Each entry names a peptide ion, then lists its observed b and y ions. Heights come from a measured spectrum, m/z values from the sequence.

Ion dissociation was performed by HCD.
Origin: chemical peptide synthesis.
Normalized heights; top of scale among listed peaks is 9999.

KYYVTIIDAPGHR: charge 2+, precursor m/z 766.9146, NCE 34
• 175.119 : 1700 "y1"
• 292.166 : 1200 "b2"
• 312.178 : 200 "y2"
• 369.199 : 200 "y3"
• 455.229 : 1500 "b3"
• 466.252 : 2199 "y4"
• 537.289 : 9999 "y5"
• 554.297 : 1100 "b4"
• 652.316 : 2400 "y6"
• 655.345 : 500 "b5"
• 765.400 : 3999 "y7"
• 768.429 : 500 "b6"
• 878.484 : 2900 "y8"
• 881.513 : 100 "b7"
• 979.532 : 6801 "y9"
• 996.540 : 100 "b8"
• 1078.600 : 2900 "y10"
• 1241.664 : 3798 "y11"
• 1404.727 : 1500 "y12"

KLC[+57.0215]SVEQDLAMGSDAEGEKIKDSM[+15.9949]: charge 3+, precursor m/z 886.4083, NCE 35
• 166.053 : 4658 "y1"
• 242.186 : 2055 "b2"
• 253.085 : 3013 "y2"
• 368.112 : 548 "y3"
• 402.217 : 2192 "b3"
• 423.213 : 548 "b7^2"
• 462.229 : 959 "y8^2"
• 480.726 : 3562 "b8^2"
• 489.249 : 959 "b4"
• 496.207 : 5341 "y4"
• 526.750 : 548 "y9^2"
• 537.268 : 1096 "b9^2"
• 562.269 : 959 "y10^2"
• 572.787 : 685 "b10^2"
• 588.317 : 3836 "b5"
• 609.291 : 2329 "y5"
• 619.782 : 411 "y11^2"
• 663.298 : 822 "y12^2"
• 691.809 : 959 "y13^2"
• 710.334 : 411 "b13^2"
• 717.360 : 3013 "b6"
• 737.386 : 2192 "y6"
• 757.329 : 1096 "y14^2"
• 792.848 : 548 "y15^2"
• 845.419 : 1644 "b7"
• 849.390 : 411 "y16^2"
• 866.429 : 548 "y7"
• 923.450 : 3424 "y8"
• 960.445 : 9999 "b8"
• 1052.493 : 1096 "y9"
• 1073.530 : 2329 "b9"
• 1081.509 : 411 "b20^2"
• 1123.530 : 1233 "y10"
• 1144.567 : 4110 "b10"
• 1145.556 : 2329 "b21^2"
• 1238.557 : 548 "y11"
• 1325.589 : 411 "y12"
• 1382.610 : 959 "y13"
• 1513.651 : 411 "y14"

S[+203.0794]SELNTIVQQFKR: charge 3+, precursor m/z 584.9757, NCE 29
• 175.119 : 3501 "y1"
• 303.214 : 500 "y2"
• 450.282 : 800 "y3"
• 510.303 : 1999 "y8^2"
• 567.325 : 4299 "y9^2"
• 578.341 : 2199 "y4"
• 623.867 : 4899 "y10^2"
• 688.388 : 5698 "y11^2"
• 706.399 : 4399 "y5"
• 731.904 : 1800 "y12^2"
• 805.468 : 9999 "y6"
• 918.552 : 4399 "y7"
• 1019.600 : 3999 "y8"
• 1133.643 : 6098 "y9"
• 1246.727 : 1600 "y10"
• 1375.769 : 800 "y11"

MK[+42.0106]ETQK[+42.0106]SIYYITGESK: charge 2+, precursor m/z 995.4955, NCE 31
• 147.113 : 400 "y1"
• 234.145 : 3000 "y2"
• 302.153 : 9999 "b2"
• 363.187 : 300 "y3"
• 420.209 : 3601 "y4"
• 431.196 : 5600 "b3"
• 521.257 : 8700 "y5"
• 532.244 : 1200 "b4"
• 634.341 : 4199 "y6"
• 660.302 : 1000 "b5"
• 797.404 : 4899 "y7"
• 830.408 : 1400 "b6"
• 917.440 : 300 "b7"
• 960.467 : 6699 "y8"
• 1073.551 : 2800 "y9"
• 1160.583 : 7402 "y10"
• 1330.689 : 3401 "y11"
• 1458.747 : 1200 "y12"
• 1559.795 : 2500 "y13"
• 1688.838 : 1899 "y14"

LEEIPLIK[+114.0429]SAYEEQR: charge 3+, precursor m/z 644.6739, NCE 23
• 175.119 : 100 "y1"
• 243.134 : 2099 "b2"
• 372.177 : 2099 "b3"
• 432.220 : 200 "y3"
• 485.261 : 1100 "b4"
• 561.263 : 400 "y4"
• 562.770 : 600 "y8^2"
• 582.313 : 100 "b5"
• 619.312 : 400 "y9^2"
• 675.854 : 200 "y10^2"
• 695.397 : 300 "b6"
• 724.381 : 9999 "y11^2"
• 780.923 : 1200 "y12^2"
• 795.363 : 400 "y6"
• 808.482 : 300 "b7"
• 845.444 : 3701 "y13^2"
• 882.395 : 900 "y7"
• 909.965 : 1000 "y14^2"
• 1124.533 : 300 "y8"
• 1237.617 : 100 "y9"

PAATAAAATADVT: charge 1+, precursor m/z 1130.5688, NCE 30
• 169.097 : 1400 "b2"
• 240.134 : 4799 "b3"
• 341.182 : 4799 "b4"
• 405.198 : 300 "y4"
• 412.219 : 5400 "b5"
• 483.256 : 9198 "b6"
• 554.293 : 9999 "b7"
• 625.330 : 6298 "b8"
• 726.378 : 2400 "b9"
• 797.415 : 1000 "b10"
• 912.442 : 5600 "b11"
• 1011.511 : 1200 "b12"

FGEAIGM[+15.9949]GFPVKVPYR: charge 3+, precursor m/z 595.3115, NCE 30
• 175.119 : 1899 "y1"
• 205.097 : 5698 "b2"
• 331.703 : 200 "y5^2"
• 334.140 : 3601 "b3"
• 381.237 : 200 "y6^2"
• 405.177 : 2800 "b4"
• 429.763 : 2199 "y7^2"
• 435.235 : 4699 "y3"
• 503.298 : 300 "y8^2"
• 518.261 : 300 "b5"
• 531.808 : 1000 "y9^2"
• 534.303 : 1700 "y4"
• 605.326 : 1100 "y10^2"
• 633.837 : 9999 "y11^2"
• 662.398 : 1899 "y5"
• 690.379 : 5200 "y12^2"
• 722.318 : 200 "b7"
• 725.897 : 4499 "y13^2"
• 761.467 : 400 "y6"
• 779.339 : 200 "b8"
• 790.419 : 2099 "y14^2"
• 818.929 : 4299 "y15^2"
• 858.520 : 7997 "y7"
• 926.408 : 200 "b9"
• 1005.588 : 400 "y8"
• 1062.609 : 1500 "y9"
• 1266.666 : 600 "y11"

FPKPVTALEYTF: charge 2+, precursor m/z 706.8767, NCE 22
• 166.086 : 1200 "y1"
• 245.128 : 200 "b2"
• 267.134 : 7597 "y2"
• 373.223 : 800 "b3"
• 427.760 : 400 "b8^2"
• 430.197 : 2400 "y3"
• 492.282 : 3701 "b9^2"
• 559.240 : 700 "y4"
• 569.345 : 1000 "b5"
• 573.813 : 5200 "b10^2"
• 624.337 : 9999 "b11^2"
• 633.342 : 800 "y11^2"
• 670.392 : 600 "b6"
• 672.324 : 400 "y5"
• 741.429 : 1000 "b7"
• 743.361 : 200 "y6"
• 844.409 : 300 "y7"
• 854.513 : 2300 "b8"
• 983.556 : 6000 "b9"
• 1040.530 : 400 "y9"
• 1146.619 : 5600 "b10"
• 1168.625 : 200 "y10"
• 1247.667 : 800 "b11"